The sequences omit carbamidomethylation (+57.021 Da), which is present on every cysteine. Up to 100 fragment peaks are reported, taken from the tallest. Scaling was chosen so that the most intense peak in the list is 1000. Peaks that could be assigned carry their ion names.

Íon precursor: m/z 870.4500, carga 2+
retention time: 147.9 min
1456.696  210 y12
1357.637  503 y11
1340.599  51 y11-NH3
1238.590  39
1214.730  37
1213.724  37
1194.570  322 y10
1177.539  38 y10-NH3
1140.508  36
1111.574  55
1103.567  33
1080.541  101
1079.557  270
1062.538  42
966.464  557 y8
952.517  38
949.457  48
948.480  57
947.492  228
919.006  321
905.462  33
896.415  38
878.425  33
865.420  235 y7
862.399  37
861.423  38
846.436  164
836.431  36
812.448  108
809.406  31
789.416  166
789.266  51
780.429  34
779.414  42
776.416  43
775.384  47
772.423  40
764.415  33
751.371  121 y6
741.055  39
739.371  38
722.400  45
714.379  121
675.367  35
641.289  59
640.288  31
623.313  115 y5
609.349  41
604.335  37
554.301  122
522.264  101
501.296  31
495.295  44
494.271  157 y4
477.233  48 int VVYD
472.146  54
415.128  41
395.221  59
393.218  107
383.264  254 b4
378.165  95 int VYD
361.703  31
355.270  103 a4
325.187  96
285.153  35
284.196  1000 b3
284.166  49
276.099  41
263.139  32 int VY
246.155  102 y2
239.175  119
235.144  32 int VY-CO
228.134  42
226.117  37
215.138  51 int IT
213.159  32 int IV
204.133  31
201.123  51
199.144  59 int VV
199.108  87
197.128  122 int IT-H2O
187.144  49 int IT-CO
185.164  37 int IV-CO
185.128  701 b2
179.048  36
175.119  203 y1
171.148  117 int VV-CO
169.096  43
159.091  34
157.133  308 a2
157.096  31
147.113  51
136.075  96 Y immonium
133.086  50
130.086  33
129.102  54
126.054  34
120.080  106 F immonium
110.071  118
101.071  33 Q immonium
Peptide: AIVVYDITNQETFAR (confidence 99%)
Mods: none | Molecular formula: C78H122N20O25 | Mass error: -2.0 ppm | Matched intensity: 57% | Bond coverage: 11 of 14 | Organism: Homo sapiens | Measured neutral mass: 1738.885 Da

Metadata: In terms of species, the sample is from Homo sapiens. Conditions of this sample: material: colorectal tissue, microdissected cells (FFPE); clinical group: adenoma. The spectra were recorded with HCD fragmentation.